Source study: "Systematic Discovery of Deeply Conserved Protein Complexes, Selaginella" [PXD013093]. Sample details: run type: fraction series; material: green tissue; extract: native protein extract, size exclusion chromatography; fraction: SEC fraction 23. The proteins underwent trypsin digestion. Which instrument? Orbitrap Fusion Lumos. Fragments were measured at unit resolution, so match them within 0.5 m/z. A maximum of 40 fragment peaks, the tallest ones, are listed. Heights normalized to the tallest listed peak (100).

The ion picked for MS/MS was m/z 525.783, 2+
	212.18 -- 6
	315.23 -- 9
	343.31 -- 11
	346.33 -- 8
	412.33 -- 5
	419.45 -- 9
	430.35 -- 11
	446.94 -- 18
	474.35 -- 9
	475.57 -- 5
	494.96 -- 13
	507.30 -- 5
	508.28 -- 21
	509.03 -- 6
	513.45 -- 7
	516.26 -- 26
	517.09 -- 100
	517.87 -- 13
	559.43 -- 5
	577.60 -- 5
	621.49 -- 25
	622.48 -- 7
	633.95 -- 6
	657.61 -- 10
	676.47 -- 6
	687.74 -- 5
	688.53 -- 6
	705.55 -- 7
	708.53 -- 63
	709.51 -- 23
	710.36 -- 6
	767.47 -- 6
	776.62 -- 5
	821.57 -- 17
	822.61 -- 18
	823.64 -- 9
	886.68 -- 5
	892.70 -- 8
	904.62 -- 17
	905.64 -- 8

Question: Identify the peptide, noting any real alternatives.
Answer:
#1 GTALSFQAQK (confidence 0.99)

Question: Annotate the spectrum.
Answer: precursor-H2O++ (517.09), y6 (708.53), y5 (621.49), y6 isotope (709.51), y8++ (446.94), y7 (821.57), b9 (904.62), b5 (430.35), b4 (343.31), y4 (474.35), b9 isotope (905.64), y3 (346.33), y8 (892.70), y5 isotope (622.48), b7 (705.55), b7-NH3 (688.53), b3-H2O (212.18), b5-H2O (412.33), b6-H2O (559.43), b8 (776.62), b9-H2O (886.68)

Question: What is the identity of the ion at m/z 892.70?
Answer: Ion y8 is the peak at m/z 892.70: the last 8 residues (ALSFQAQK), charge 1+.

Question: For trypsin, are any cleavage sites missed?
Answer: Missed cleavages: none.